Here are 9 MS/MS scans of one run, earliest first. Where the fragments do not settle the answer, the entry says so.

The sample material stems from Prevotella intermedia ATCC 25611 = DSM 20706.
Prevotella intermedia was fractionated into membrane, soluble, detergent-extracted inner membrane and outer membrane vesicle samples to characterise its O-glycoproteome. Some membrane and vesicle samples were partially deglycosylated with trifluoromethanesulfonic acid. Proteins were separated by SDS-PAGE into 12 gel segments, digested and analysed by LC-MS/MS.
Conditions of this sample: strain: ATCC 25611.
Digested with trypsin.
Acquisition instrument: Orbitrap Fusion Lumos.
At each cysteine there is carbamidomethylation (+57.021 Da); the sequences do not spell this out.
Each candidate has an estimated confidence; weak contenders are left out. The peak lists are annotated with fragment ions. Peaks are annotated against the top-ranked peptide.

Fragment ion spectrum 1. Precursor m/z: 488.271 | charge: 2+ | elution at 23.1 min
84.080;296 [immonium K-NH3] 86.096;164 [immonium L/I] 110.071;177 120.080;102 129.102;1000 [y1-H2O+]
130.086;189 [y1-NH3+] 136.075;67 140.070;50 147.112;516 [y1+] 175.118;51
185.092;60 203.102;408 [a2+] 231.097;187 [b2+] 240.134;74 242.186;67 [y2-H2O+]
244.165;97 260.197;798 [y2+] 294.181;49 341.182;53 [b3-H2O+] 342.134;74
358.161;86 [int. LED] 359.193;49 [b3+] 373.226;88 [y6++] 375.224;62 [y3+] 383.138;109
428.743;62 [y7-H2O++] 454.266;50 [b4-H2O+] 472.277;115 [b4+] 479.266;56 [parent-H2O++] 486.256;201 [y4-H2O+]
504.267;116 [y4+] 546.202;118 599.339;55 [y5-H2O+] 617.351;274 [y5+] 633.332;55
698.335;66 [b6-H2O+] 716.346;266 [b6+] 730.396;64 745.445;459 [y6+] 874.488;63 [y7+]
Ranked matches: {"TEKLEDLK": "secure, 99%"}
Modifications: none | Cleavages seen: 7 of 7

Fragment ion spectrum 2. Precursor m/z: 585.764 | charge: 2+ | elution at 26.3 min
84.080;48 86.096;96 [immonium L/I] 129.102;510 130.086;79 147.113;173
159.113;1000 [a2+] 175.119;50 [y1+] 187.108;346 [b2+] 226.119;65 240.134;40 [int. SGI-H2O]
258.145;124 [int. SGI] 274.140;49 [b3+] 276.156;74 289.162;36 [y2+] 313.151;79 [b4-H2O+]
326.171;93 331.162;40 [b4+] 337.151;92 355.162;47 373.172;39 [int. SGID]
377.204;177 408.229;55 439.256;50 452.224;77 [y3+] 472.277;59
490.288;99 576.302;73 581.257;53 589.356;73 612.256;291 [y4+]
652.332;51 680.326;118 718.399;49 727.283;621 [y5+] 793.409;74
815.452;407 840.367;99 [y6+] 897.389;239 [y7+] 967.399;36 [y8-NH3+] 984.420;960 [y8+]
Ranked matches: {"SVSGIDCYNR": "secure, 99%"}
Modifications: only the fixed ones | Cleavages seen: 8 of 9

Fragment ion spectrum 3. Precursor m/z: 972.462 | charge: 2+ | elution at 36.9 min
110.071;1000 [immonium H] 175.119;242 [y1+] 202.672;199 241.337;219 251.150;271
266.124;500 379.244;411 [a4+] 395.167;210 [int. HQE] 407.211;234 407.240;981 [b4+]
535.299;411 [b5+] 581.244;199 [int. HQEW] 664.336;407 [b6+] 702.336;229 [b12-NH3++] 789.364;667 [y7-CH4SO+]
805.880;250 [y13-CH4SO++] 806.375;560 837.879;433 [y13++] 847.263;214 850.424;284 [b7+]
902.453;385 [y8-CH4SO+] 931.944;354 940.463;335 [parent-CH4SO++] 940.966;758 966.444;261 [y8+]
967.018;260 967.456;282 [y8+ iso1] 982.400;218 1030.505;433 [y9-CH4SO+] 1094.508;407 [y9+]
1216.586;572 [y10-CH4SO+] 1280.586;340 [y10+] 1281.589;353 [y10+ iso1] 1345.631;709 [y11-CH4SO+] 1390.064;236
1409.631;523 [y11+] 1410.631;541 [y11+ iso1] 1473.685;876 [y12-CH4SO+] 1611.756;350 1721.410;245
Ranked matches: {"GVIHQEWQLSQNAM[+15.9949]MR": "uncertain, 45%", "GVIHQEWQLSQNAMM[+15.9949]R": "uncertain, 40%"}
These differ only in where the modification sits.

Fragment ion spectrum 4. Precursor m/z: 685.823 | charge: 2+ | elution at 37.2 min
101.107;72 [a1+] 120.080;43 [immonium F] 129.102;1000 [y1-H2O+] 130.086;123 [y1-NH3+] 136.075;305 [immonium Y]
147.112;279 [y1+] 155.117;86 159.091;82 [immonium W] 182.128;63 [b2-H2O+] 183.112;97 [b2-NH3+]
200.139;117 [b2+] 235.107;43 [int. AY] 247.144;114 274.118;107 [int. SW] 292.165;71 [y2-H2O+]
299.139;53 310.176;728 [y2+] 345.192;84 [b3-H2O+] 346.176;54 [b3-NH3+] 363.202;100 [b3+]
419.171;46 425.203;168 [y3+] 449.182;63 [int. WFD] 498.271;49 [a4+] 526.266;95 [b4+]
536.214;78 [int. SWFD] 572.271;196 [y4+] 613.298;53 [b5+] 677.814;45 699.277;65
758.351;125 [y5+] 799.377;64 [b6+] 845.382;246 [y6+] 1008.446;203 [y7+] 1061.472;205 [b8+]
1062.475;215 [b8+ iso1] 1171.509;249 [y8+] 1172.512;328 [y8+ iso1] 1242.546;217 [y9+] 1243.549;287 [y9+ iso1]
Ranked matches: {"KAYYSWFDYK": "secure, 99%"}
Modifications: none | Cleavages seen: 9 of 9

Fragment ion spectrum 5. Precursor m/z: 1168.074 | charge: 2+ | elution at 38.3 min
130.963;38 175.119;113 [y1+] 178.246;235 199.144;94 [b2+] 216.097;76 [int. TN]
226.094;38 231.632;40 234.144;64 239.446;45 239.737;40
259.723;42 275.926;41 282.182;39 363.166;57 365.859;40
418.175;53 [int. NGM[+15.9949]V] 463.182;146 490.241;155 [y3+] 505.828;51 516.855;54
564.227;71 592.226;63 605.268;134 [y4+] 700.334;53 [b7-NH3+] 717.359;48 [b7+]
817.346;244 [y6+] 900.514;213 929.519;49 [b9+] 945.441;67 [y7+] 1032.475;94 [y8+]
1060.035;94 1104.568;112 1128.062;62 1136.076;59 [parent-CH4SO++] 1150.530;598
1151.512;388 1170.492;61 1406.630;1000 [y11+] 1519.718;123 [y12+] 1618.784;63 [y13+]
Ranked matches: {"VVVTNGM[+15.9949]VIPNYSKPDDWER": "secure, 99%"}
Modifications: oxidation on M7 | Cleavages seen: 10 of 19 | From protein: Urocanate hydratase (hutU, A0A2A6EE48)

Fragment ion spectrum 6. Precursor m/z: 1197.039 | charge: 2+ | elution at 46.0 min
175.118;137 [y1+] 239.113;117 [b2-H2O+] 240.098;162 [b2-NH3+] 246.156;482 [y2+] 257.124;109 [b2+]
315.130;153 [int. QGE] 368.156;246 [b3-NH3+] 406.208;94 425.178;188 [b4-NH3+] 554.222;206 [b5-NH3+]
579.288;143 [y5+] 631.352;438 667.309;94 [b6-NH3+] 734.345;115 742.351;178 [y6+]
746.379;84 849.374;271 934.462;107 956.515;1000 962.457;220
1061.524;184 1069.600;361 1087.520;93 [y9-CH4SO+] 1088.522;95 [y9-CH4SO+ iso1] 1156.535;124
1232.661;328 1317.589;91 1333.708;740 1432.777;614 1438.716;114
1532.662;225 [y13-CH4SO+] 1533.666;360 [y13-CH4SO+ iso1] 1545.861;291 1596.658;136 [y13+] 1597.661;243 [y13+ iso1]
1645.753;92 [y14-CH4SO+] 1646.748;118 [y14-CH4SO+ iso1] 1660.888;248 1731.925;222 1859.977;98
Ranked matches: {"QQQGELISENDYM[+15.9949]VYFADAR": "probable, 90%"}
Modifications: oxidation on M13 | Cleavages seen: 6 of 19
Probable co-eluting peptide: KNYEQADIVTYLPIDTVANAR (2+, m/z 1197.62): b3+ (406.208), y6+ (631.352), b6+ (734.345), y7+ (746.379), b7+ (849.374), y9+ (956.515), b8+ (962.457), b9+ (1061.524), y10+ (1069.600), y11+ (1232.661), y12+ (1333.708), y13+ (1432.777), b12+ (1438.716), y14+ (1545.861), y15+ (1660.888), y16+ (1731.925), y17+ (1859.977)

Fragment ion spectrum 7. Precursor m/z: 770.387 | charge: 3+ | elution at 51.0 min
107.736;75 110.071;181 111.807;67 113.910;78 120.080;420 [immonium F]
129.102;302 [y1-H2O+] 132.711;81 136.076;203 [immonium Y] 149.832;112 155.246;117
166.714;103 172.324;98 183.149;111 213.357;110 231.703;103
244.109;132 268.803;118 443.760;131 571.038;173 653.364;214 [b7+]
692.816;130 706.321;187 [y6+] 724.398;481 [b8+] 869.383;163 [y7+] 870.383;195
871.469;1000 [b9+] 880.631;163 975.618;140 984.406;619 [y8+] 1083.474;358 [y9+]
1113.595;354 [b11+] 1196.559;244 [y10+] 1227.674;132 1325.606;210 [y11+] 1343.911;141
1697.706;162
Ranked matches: {"KGDAAPIAFIELVDYNENMAK": "probable, 90%"}
Modifications: none | Cleavages seen: 9 of 20 | From protein: Large ribosomal subunit protein bL17 (rplQ, A0A2D3L617)

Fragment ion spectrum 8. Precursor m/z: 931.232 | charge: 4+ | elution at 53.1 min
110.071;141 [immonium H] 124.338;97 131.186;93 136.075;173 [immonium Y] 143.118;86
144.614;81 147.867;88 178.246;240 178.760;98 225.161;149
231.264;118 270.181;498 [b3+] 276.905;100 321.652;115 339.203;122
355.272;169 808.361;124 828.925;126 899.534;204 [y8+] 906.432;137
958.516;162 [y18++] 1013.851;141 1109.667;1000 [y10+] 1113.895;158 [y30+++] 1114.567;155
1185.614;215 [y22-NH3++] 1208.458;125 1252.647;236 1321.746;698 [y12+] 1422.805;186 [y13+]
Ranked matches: {"VGLLSTVCNYIDDKEVPASHTTPDPIELNALLAR": "uncertain, 60%"}

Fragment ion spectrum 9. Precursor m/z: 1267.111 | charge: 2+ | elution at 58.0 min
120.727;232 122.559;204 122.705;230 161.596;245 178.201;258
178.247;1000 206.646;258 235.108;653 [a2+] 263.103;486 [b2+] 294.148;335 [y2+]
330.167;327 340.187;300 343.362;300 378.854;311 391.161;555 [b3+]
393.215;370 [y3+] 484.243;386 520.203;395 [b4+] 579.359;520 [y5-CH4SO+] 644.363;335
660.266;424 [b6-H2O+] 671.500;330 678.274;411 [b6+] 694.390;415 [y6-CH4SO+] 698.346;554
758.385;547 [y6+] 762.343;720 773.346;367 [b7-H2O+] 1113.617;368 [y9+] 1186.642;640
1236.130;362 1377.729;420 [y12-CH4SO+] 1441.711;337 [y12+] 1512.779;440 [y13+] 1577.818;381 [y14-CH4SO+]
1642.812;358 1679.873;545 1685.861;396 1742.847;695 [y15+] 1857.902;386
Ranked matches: {"DFQEGTLTEAEAQELIDHIVM[+15.9949]K": "secure, 99%"}
Modifications: oxidation on M21 | Cleavages seen: 11 of 21